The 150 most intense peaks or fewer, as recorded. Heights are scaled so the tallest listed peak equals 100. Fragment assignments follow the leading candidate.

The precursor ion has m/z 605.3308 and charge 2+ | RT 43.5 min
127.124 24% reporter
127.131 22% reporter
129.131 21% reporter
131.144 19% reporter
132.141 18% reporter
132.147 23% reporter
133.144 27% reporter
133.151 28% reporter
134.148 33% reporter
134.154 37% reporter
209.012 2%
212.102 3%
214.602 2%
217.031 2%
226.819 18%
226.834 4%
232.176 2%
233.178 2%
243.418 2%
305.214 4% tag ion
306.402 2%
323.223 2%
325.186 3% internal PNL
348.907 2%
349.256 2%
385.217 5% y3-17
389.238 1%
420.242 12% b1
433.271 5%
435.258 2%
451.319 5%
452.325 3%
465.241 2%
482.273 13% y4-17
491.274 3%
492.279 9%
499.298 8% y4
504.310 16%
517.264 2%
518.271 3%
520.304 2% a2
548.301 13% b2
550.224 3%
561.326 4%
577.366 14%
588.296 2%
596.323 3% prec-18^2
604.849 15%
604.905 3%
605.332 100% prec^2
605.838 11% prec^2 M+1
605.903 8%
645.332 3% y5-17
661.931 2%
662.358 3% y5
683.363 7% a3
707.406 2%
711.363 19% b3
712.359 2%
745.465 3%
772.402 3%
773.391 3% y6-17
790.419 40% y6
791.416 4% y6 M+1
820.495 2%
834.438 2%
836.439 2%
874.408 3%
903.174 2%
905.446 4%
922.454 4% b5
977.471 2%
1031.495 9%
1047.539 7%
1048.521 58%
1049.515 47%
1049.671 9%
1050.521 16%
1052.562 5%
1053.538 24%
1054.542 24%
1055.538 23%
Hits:
#1 [+304.2071]-DQYPNLR, probability 0.90
Modifications: a TMTpro tag on the N-terminus; Theoretical neutral mass: 1208.6474 Da; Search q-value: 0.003; Species: Bdellovibrio bacteriovorus; Precursor neutral mass: 1208.647 Da

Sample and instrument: This one is from Bdellovibrio bacteriovorus HD100. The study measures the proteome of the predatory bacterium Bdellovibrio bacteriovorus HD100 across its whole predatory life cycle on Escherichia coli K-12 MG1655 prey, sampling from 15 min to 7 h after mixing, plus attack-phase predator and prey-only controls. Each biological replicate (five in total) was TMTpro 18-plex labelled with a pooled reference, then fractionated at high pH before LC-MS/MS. Recorded for this sample: strain: HD100 and K-12 MG1655; material: cell pellet; genotype: wild type; medium: Ca/HEPES buffer. Peptides were generated by digestion with trypsin. The instrument in this experiment was Orbitrap Fusion Lumos.